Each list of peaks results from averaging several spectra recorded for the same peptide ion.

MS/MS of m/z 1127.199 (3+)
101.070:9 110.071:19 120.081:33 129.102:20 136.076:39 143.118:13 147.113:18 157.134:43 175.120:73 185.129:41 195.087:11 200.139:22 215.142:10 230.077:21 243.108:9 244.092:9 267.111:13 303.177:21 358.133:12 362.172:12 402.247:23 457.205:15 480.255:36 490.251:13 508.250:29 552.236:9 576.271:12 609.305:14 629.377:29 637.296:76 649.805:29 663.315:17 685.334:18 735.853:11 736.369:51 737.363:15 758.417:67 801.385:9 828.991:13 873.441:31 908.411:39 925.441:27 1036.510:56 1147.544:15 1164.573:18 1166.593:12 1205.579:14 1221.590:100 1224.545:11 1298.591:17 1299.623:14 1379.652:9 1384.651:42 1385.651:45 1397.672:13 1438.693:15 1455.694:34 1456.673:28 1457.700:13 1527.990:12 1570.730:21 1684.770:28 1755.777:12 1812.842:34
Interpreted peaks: [(1221.590, "y10"), (637.296, "b6"), (175.120, "y1"), (758.417, "y6"), (1036.510, "b10"), (736.369, "b7"), (1385.651, "y11 13C"), (157.134, "a2"), (1384.651, "y11"), (185.129, "b2"), (908.411, "b9"), (136.076, "immonium Y"), (480.255, "a5"), (1455.694, "y12"), (1812.842, "y16"), (120.081, "immonium F"), (873.441, "y7"), (629.377, "y5"), (508.250, "b5"), (649.805, "b12 2+"), (1684.770, "y14"), (402.247, "y3"), (303.177, "y2"), (1570.730, "y13"), (230.077, "internal ND"), (110.071, "immonium H"), (1164.573, "y9"), (1298.591, "b12"), (737.363, "b7 13C"), (1147.544, "y9-NH3"), (609.305, "a6"), (267.111, "internal HE"), (490.251, "b5-H2O"), (1397.672, "b13"), (362.172, "internal FDV"), (358.133, "internal GAND"), (1755.777, "y15"), (195.087, "internal GH"), (243.108, "internal GAN"), (1379.652, "b13-H2O"), (244.092, "internal EN"), (101.070, "immonium Q")]
Top hit: ALEGHEVGDKFDVAVGANDAYGQYDENLVQR (0.99)
Modifications: none | Monoisotopic mass: 3378.5753 Da | Bond coverage: 22 of 30 | Protein: FKBP-type peptidyl-prolyl cis-trans isomerase SlyD (slyD, P0A9K9) | Position in protein: 48-78 | Stretches of unproven order: A1-L2, E3-H5, G8-D9, F11-D12, A14-V15, Q23-Y24, N27-L28

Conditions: The sample was sourced from Escherichia coli. Fragmented by HCD.